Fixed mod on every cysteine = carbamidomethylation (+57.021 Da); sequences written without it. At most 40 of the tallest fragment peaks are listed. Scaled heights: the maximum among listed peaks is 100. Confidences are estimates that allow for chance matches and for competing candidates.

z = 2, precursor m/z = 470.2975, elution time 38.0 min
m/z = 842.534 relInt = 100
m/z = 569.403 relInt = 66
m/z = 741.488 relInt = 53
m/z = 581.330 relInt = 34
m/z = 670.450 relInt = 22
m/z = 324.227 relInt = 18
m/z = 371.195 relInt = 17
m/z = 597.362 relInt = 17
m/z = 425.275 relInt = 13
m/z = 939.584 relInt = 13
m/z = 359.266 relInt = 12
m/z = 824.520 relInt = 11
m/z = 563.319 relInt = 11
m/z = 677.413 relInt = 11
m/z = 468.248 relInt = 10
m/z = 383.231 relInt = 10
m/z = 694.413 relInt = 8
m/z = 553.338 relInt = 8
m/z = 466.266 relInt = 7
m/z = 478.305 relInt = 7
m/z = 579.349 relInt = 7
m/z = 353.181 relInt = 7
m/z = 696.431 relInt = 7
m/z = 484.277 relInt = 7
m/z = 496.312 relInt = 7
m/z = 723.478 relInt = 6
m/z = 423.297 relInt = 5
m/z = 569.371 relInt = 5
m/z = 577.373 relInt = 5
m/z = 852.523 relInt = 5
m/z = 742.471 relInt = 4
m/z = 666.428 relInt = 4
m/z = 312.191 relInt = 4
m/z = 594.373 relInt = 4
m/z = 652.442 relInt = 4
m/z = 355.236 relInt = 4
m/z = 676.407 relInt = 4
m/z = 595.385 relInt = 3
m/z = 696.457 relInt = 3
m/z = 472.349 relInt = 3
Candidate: PTATPLIVK [confident]
Calculated mass: 938.5801 Da
Bond coverage: 7 of 8
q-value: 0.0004
Taxon: Chryseobacterium nematophagum
Fragment matches:
312.19,TPL internal
324.23,PLI internal
353.18,b4-18
359.27,y3
371.20,b4
383.23,ATPL internal
423.30,PLIV internal
425.28,TPLI internal
468.25,b5
472.35,y4
553.34,a6
563.32,b6-18
569.40,y5
581.33,b6
652.44,y6-18
670.45,y6
676.41,b7-18
694.41,b7
723.48,y7-18
741.49,y7
824.52,y8-18
842.53,y8
939.58,precursor

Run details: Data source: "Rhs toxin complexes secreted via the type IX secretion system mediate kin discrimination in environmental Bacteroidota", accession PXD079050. This sample is of Chryseobacterium nematophagum origin. Conditions of this sample: material: culture supernatant (secreted proteins); genotype: wild type; time: overnight culture; extract: TCA precipitation. Enzymatic digestion was performed using trypsin. What were the spectra measured on? timsTOF HT.